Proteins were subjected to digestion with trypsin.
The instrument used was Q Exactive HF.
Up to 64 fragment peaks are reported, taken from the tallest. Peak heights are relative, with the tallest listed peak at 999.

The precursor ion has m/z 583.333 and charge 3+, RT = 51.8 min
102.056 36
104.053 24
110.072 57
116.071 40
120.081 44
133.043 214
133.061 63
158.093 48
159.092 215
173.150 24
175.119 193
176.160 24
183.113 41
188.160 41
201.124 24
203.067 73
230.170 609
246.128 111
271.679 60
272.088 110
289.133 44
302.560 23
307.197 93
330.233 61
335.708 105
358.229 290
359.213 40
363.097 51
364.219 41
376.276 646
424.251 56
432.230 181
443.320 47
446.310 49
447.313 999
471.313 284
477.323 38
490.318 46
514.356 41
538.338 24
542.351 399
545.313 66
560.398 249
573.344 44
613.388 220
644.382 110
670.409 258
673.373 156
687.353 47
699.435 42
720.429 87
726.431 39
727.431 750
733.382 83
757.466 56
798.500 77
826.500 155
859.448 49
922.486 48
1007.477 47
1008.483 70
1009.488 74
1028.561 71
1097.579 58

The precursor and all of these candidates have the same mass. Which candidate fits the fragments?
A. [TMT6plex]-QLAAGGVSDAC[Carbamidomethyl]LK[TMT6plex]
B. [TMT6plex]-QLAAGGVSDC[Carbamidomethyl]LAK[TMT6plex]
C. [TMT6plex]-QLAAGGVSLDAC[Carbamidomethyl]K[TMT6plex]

It's B: [TMT6plex]-QLAAGGVSDC[Carbamidomethyl]LAK[TMT6plex]. Matched b and y fragment ions: 11 for A, 13 for B and 9 for C.

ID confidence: firm, 99%
Fragment assignments:
ion	m/z
y1	376.276
y2	447.313
y3	560.398
y4	720.429
y6	922.486
b1	358.229
b2	471.313
b3	542.351
b4	613.388
b5	670.409
b6	727.431
b7	826.500
b9	1028.561
a1	330.233
a2	443.320
a3	514.356
a6	699.435
a7	798.500
SD internal	203.067
SDC[Carbamidomethyl] internal	363.097
C(cam) immonium	133.043
tag ion	230.170
Probably mixed in: [TMT6plex]-SDLQWMR (2+, m/z 582.81): y1 175.119, b2 432.230, b3 545.313, b4 673.373, y5 733.382, b5 859.448